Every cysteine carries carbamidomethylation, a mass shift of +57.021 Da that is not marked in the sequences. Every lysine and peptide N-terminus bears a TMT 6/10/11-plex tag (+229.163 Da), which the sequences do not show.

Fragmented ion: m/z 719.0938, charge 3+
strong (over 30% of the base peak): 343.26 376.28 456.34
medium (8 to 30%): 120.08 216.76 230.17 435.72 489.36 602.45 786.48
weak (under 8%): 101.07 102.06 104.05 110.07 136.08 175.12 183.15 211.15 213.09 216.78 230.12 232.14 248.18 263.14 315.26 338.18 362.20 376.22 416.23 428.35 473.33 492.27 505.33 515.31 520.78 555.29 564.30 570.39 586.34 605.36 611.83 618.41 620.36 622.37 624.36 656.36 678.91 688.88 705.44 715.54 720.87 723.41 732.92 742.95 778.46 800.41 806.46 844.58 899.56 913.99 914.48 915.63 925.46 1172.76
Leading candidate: DGALHM[Oxidation]IGSLAEILLK, confident
Elemental formula: C91[13C]8H169N21[15N]2O27S | Theoretical neutral mass: 2154.2488 Da | Precursor error: +5.0 ppm | Share of listed intensity explained: 36% | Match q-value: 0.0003 | Stretches of unproven order: D1-L4
Fragment assignments: 102.06: imm. E, 104.05: imm. M, 110.07: imm. H, 230.17: cleaved tag, 362.20: b5++, 376.28: y1+, 435.72: b6++, 489.36: y2+, 492.27: b7++, 520.78: b8++, 555.29: b9-H2O++, 564.30: b9++, 586.34: b4+, 602.45: y3+, 611.83: b10-H2O++, 656.36: b11++, 715.54: y4+, 720.87: b12++, 723.41: b5+, 844.58: y5+, 915.63: y6+, 1172.76: y9+

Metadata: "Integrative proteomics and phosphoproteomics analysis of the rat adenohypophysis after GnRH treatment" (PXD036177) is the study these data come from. Sample source (organism): Rattus norvegicus. Experimental condition: material: adenohypophysis; multiplexed conditions: negative control and GnRH (gonadorelin) treated. enzyme=trypsin. MS2 spectra: HCD, acquired on Q Exactive HF.